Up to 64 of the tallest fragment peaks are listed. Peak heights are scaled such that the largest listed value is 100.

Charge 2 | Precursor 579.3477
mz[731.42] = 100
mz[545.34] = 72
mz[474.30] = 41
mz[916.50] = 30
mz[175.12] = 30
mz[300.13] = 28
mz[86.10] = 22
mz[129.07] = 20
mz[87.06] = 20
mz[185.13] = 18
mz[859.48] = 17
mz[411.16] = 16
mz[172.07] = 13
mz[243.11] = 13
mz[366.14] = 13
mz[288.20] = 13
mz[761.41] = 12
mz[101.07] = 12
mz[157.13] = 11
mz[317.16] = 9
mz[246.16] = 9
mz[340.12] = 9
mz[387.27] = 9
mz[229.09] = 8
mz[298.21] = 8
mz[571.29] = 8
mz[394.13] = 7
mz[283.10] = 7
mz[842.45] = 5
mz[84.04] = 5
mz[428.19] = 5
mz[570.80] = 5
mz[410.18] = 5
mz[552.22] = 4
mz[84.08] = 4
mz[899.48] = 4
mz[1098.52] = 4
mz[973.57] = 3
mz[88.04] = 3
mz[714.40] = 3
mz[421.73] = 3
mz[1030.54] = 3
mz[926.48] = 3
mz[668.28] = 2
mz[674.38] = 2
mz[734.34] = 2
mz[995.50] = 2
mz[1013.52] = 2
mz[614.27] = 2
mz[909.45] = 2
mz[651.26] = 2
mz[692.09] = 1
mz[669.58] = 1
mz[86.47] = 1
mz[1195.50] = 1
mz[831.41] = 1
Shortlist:
1. ALLVSANQTLK (55%)
Observed mass: 1156.681 Da
Interpreted peaks:
Imm-Q-17 84.04
Imm-K-17 84.08
Imm-L/I 86.10
Imm-N 87.06
Imm-Q 101.07
a2 157.13
b2 185.13
b3 298.21
y6 674.38
y7 761.41
y9 973.57

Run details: This sample is of Mus musculus origin. The sample: material: nuclear extract; extract: GFP-trap immunoprecipitate. The protease here was trypsin. Data were collected with HCD fragmentation on Q Exactive HF-X.